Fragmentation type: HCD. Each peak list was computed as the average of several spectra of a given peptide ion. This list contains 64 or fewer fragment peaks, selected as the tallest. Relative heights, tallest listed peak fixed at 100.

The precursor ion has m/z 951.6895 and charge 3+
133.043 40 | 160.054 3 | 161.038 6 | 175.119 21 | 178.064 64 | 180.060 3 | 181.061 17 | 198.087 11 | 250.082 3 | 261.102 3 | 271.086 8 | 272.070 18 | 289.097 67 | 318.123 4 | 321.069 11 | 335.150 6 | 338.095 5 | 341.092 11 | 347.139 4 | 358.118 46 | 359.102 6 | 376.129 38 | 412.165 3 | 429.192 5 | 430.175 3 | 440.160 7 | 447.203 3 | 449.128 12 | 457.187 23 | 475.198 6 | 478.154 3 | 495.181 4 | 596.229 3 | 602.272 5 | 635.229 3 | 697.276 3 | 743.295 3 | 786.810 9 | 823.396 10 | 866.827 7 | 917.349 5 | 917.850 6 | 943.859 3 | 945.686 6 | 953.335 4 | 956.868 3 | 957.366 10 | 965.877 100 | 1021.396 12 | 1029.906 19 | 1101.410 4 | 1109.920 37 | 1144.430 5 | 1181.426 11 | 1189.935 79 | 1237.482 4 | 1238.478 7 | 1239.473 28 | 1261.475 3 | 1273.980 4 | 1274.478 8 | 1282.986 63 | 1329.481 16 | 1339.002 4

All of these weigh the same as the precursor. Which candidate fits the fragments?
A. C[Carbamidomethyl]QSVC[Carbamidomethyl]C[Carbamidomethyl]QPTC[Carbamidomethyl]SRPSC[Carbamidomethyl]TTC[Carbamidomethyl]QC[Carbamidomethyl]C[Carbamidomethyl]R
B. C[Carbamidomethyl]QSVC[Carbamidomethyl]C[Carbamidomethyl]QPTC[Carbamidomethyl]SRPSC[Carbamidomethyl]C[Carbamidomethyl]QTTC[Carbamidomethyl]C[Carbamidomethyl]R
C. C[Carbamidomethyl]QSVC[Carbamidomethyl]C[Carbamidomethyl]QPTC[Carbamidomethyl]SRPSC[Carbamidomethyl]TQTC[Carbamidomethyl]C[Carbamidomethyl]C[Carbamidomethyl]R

Answer: B, C[Carbamidomethyl]QSVC[Carbamidomethyl]C[Carbamidomethyl]QPTC[Carbamidomethyl]SRPSC[Carbamidomethyl]C[Carbamidomethyl]QTTC[Carbamidomethyl]C[Carbamidomethyl]R. For the b and y ions, the match counts are 18 for A, 20 for B and 18 for C.

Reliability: secure
Explained peaks:
mz,ion
175.119,y1
335.150,y2
495.181,y3
596.229,y4
697.276,y5
1329.481,y10
743.295,y11^2
786.810,y12^2
866.827,y13^2
917.349,y14^2
965.877,y15^2
1029.906,y16^2
1109.920,y17^2
1189.935,y18^2
1239.473,y19^2
1282.986,y20^2
289.097,b2
376.129,b3
475.198,b4
635.229,b5
318.123,y2-17
478.154,y3-17
956.868,y15-18^2
957.366,y15-17^2
1021.396,y16-17^2
1101.410,y17-17^2
1181.426,y18-17^2
1273.980,y20-18^2
1274.478,y20-17^2
271.086,b2-18
272.070,b2-17
358.118,b3-18
359.102,b3-17
457.187,b4-18
133.043,a1
261.102,a2
447.203,a4
945.686,prec-18^3
321.069,int. C[Carbamidomethyl]C[Carbamidomethyl]
347.139,int. SVC[Carbamidomethyl]
449.128,int. C[Carbamidomethyl]C[Carbamidomethyl]Q
602.272,int. PTC[Carbamidomethyl]SR
917.850,y14^2 M+1